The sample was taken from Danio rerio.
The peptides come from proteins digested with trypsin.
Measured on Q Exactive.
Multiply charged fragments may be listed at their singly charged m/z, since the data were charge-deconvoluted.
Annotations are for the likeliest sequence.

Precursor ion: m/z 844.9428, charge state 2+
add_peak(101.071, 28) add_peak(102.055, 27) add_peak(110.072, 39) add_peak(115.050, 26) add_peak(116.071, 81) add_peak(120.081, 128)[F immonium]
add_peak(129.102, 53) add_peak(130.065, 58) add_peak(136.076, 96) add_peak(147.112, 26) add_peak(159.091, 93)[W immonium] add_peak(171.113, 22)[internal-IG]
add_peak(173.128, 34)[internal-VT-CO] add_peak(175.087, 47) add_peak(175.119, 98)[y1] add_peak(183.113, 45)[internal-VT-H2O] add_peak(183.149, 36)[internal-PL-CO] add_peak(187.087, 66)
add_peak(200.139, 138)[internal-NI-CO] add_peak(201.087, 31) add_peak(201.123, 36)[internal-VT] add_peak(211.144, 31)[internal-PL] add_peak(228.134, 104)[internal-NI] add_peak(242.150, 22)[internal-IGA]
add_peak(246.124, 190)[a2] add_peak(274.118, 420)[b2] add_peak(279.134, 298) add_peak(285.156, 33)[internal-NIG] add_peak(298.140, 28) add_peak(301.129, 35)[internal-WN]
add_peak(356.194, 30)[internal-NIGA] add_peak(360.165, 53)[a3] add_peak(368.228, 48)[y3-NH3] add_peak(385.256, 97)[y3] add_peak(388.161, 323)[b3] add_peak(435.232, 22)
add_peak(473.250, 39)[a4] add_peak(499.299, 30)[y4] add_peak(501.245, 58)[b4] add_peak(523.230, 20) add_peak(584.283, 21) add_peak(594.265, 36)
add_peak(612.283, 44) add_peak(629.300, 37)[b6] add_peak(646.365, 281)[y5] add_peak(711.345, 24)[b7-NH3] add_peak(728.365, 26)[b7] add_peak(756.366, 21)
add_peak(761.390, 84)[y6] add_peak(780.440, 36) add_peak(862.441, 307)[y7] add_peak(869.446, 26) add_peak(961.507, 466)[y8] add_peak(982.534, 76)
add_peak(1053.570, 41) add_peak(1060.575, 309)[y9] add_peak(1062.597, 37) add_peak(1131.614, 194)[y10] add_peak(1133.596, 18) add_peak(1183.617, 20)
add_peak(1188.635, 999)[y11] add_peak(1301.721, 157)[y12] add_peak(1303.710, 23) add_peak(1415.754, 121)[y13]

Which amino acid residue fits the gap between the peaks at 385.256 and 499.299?
The peaks are 114.043 apart, matching asparagine (N) with residue mass 114.043.

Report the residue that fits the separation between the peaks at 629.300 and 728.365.
The residue matching the gap of 99.065 is valine (V), residue mass 99.068.

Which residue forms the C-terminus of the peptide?
It is arginine (R).

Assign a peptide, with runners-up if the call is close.
SWNIGAVVTDFNPLR - 99%

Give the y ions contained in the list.
y1, y3, y4, y5, y6, y7, y8, y9, y10, y11, y12 and y13.

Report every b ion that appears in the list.
b2, b3, b4, b6 and b7.

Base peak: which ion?
That's y11 at m/z 1188.635, in other words the last 11 residues (GAVVTDFNPLR), charge 1+.